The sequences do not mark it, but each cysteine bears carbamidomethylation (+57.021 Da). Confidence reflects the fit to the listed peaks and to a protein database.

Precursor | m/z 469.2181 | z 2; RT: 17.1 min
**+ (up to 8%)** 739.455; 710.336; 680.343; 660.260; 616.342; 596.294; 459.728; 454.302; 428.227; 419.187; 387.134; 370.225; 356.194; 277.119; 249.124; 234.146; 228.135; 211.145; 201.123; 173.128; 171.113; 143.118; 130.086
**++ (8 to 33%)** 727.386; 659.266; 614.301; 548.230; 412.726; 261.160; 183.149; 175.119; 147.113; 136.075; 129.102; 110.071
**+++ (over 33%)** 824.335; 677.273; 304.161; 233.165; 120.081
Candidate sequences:
1. LFEEDER (confidence 0.99)
Modified residues: none | Matched intensity: 66% | Cleavages seen: 6 of 6 | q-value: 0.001 | Protein: PALM2-AKAP2 fusion protein (Pakap, O54931) | Organism: Mus musculus | Residues the ladder does not order: none
Fragment ions: y5+ = 677.273 | a2+ = 233.165 | F immonium = 120.081 | y6+ = 824.335 | y2+ = 304.161 | y4+ = 548.230 | y1+ = 175.119 | b2+ = 261.160 | y5-H2O+ = 659.266 | y3+ = 419.187 | int. FE-CO = 249.124 | int. FE = 277.119

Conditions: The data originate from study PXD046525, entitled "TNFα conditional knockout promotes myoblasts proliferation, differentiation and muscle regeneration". Sample species: Mus musculus. Recorded for this sample: material: primary myoblasts; genotype: floxed control (Tnf flox); time: 2 days differentiation; extract: nuclear protein fraction. The protein sample was treated with trypsin for digestion. Spectra from Orbitrap Exploris 480, fragmentation method HCD.